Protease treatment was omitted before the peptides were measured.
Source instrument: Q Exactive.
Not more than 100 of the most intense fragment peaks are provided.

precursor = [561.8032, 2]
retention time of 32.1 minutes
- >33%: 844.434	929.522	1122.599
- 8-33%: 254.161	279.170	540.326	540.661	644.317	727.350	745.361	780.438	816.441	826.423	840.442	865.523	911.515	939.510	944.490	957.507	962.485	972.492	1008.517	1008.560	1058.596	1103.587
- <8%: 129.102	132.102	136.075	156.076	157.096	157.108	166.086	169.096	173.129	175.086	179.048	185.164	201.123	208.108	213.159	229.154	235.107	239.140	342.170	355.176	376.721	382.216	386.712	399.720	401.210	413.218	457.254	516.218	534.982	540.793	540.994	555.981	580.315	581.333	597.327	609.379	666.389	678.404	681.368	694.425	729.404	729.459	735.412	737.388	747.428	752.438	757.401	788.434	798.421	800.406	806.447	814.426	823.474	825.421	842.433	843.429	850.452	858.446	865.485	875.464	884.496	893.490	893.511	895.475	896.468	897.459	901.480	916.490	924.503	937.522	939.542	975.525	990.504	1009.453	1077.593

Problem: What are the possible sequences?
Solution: {"RPM[+15.9949]DKTVLF": "99%"}

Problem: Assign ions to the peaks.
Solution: 166.086 = y1 +F | 279.170 = y2 +L | 254.161 = b2 +RP | 516.218 = b4 +M[+15.9949]D | 644.317 = b5 +K | 745.361 = b6 +T | 844.434 = b7 +V | 580.315 = b5-CH4SO | 681.368 = b6-CH4SO | 727.350 = b6-H2O | 780.438 = b7-CH4SO | 826.423 = b7-H2O | 939.510 = b8-H2O | 816.441 = a7 | 1122.599 = p